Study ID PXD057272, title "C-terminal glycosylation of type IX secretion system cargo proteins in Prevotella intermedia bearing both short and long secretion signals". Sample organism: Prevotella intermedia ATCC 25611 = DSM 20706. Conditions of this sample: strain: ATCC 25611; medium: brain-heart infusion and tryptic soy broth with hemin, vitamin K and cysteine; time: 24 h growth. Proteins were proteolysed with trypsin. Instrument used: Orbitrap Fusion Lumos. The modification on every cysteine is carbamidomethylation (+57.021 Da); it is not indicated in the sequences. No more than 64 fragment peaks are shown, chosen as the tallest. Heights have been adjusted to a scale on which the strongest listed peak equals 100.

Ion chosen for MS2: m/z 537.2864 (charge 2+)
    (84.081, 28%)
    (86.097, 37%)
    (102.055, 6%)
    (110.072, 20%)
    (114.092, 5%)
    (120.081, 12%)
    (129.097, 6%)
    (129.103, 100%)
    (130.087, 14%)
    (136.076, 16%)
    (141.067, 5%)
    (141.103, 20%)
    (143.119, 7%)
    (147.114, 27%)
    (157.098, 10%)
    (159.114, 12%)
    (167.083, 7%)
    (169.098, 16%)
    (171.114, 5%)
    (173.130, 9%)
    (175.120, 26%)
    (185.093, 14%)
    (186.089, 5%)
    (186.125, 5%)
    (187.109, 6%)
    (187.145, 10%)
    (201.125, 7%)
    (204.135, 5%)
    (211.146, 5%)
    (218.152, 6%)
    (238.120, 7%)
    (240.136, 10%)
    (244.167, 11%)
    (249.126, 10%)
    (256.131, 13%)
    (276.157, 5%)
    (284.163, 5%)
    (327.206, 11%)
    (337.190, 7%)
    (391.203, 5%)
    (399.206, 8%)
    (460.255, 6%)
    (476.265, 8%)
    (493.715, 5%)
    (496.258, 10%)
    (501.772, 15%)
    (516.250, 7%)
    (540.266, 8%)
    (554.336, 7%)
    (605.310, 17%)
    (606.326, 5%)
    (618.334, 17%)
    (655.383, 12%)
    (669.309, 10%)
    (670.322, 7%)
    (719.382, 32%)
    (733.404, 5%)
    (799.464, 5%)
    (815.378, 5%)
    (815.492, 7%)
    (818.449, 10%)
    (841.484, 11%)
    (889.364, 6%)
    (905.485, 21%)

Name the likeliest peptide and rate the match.
#1 APSVTGAVM(ox)PK, near certain

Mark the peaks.
129.10 y1-H2O; 719.38 y7; 84.08 imm(K-NH3); 147.11 y1; 905.49 y9; 141.10 a2; 618.33 y6; 169.10 b2; 501.77 y10 2+; 130.09 y1-NH3; 256.13 b3; 655.38 y7-CH4SO; 244.17 y2; 327.21 y3-CH4SO; 841.48 y9-CH4SO; 818.45 y8; 238.12 b3-H2O; 554.34 y6-CH4SO; 337.19 b4-H2O; 391.20 y3; 284.16 internal PSV